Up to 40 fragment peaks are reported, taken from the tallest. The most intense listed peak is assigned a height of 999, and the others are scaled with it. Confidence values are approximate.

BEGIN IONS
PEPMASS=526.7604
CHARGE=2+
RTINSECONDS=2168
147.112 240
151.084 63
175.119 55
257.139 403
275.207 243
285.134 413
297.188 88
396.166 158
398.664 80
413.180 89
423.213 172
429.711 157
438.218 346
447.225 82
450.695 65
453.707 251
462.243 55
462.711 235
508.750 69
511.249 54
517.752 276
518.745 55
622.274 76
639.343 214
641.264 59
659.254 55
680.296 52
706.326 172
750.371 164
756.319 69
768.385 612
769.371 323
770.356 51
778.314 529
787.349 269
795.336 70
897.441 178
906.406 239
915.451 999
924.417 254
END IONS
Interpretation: HFELGGDKK, carrying a sodium ion in place of a proton (+21.982 Da) at an undetermined site (confidence 90%)
Observed mass: 1051.506 Da
Fragment ions: {"y1": 147.112, "a2": 257.139, "y2": 275.207, "b2": 285.134, "b3-H2O": 396.166, "int(FELG)": 447.225, "b8^2+": 453.707, "precursor-H2O^2+": 517.752, "y6": 639.343, "y7-H2O": 750.371, "y7": 768.385, "b7": 778.314, "y8-H2O": 897.441, "b8": 906.406, "y8": 915.451}

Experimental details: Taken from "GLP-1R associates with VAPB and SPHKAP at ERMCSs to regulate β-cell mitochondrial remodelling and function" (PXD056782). In terms of species, the sample is from Rattus norvegicus. Enzymatic digestion was performed using trypsin. Fragmentation was carried out by HCD, with Q Exactive as the instrument.